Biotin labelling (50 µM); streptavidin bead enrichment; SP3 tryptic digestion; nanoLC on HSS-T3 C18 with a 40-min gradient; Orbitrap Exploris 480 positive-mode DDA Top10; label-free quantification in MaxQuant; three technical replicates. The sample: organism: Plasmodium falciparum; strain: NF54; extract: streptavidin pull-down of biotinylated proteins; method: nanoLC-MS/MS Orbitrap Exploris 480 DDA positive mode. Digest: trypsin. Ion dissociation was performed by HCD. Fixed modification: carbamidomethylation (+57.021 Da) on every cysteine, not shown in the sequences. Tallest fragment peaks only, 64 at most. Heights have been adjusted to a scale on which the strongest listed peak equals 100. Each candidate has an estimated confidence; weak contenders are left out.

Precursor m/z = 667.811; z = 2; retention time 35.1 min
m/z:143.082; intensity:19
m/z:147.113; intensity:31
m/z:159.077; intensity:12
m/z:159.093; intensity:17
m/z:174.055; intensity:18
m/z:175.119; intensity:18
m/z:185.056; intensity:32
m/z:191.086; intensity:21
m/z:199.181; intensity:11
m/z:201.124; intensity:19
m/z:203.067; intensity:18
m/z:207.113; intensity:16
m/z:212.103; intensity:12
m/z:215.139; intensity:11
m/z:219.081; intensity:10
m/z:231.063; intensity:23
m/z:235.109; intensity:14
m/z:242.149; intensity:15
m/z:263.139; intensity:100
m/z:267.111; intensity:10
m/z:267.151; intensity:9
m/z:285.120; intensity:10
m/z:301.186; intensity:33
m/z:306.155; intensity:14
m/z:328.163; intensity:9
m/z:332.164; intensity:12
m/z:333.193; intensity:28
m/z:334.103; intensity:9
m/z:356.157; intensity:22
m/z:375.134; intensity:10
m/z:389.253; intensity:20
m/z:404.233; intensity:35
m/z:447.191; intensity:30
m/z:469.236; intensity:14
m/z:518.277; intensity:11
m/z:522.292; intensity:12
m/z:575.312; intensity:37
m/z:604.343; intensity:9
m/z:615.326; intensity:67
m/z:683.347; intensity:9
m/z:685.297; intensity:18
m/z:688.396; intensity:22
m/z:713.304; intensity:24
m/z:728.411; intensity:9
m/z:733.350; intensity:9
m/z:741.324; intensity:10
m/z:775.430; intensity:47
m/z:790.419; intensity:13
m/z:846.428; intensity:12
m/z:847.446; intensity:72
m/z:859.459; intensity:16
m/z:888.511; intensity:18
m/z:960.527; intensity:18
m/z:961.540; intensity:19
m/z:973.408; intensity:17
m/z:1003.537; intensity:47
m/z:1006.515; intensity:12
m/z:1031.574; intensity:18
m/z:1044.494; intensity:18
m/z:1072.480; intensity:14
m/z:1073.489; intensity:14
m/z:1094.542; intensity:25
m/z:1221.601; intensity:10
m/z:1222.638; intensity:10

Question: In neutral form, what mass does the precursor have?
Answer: That works out to 1333.607 Da: (m/z − 1.00728) × 2.

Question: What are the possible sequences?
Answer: SMIDEHPYVPF, 99%

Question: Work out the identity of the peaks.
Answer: [(191.086, "a2"), (219.081, "b2"), (263.139, "y2"), (332.164, "b3"), (447.191, "b4"), (973.408, "b8"), (1072.480, "b9"), (1073.489, "b9 M+1")]

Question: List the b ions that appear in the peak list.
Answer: b2, b3, b4, b8 and b9.

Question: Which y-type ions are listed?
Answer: y2.

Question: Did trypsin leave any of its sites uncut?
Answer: The peptide contains none.

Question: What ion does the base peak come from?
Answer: m/z: 263.139 | Ion: y2 | Description: the last 2 residues (PF), charge 1+